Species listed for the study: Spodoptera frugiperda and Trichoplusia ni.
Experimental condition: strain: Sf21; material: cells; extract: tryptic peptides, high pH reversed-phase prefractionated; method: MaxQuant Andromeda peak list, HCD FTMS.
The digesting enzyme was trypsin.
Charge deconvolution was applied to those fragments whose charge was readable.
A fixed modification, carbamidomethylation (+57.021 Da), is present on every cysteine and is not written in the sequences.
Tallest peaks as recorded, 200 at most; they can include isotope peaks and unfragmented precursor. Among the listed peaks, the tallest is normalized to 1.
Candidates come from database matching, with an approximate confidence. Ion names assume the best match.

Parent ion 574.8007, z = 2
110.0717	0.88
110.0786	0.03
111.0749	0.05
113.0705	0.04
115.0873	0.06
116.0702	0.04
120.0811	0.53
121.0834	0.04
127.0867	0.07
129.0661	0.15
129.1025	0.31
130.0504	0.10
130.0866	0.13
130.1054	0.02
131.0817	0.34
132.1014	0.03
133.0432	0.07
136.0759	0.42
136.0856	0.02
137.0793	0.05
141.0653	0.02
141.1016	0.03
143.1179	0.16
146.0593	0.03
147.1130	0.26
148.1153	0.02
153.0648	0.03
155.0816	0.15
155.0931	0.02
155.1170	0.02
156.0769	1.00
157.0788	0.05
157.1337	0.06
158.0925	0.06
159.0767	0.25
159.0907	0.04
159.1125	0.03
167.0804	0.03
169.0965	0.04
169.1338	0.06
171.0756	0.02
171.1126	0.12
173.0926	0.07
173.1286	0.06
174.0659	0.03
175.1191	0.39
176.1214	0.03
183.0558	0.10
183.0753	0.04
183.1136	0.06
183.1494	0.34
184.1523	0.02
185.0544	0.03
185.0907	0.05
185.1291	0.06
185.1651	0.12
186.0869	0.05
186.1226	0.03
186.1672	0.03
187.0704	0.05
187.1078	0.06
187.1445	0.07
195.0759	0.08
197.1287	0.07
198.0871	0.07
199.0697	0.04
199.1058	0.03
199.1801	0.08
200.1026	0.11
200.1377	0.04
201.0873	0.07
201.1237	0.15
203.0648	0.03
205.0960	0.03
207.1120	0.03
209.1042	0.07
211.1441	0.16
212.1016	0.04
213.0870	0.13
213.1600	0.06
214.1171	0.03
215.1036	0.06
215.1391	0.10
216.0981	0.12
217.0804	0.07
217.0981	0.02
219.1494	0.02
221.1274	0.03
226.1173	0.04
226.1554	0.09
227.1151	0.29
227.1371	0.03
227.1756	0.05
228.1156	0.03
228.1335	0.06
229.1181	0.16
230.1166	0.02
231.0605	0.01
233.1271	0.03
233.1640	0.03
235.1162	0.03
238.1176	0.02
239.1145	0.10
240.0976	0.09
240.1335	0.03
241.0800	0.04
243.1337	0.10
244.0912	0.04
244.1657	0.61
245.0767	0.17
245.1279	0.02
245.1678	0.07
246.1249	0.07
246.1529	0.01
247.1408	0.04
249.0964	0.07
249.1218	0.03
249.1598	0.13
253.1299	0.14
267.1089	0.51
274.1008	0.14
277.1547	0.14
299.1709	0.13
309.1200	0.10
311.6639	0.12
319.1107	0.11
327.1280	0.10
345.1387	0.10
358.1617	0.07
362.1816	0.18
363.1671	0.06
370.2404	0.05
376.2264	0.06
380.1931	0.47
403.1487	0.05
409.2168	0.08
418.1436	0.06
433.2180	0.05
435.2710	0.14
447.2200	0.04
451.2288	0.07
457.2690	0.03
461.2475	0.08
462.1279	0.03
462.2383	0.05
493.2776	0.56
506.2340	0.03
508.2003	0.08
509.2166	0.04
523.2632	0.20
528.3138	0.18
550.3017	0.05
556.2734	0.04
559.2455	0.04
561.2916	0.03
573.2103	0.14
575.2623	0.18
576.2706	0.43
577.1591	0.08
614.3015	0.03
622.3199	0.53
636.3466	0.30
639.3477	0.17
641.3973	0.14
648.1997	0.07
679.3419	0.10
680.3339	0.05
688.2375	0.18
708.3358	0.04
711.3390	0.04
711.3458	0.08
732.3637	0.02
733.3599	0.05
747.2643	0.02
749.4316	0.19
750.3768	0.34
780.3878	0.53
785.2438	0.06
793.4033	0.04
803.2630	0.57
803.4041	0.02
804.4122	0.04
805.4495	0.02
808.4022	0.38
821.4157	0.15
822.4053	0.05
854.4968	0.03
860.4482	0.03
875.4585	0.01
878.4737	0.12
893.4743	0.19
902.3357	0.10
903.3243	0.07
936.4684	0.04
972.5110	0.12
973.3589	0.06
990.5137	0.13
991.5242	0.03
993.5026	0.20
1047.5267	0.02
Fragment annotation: y1+ = 175.12 | y3+ = 435.27 | y4+ = 550.30 | y5+ = 679.34 | y6+ = 780.39 | y7+ = 893.47 | b2+ = 159.08 | y1-NH3+ = 158.09 | y7-H2O+ = 875.46 | y8-H2O+ = 972.51 | b2-H2O+ = 141.07 | b3-H2O+ = 238.12 | a2+ = 131.08 | a3+ = 228.13 | immonium F = 120.08 | immonium F isotope = 121.08 | y1+ isotope = 176.12
Best candidate: TGPLTEDFLR, 90%
PTMs: none
Molecular formula: C51H81N13O17
Calculated monoisotopic mass: 1147.5873 Da
Precursor mass error: -0.4 ppm
Termini: one end was not made by the enzyme
Order taken from the database: T1-G2, F8-L9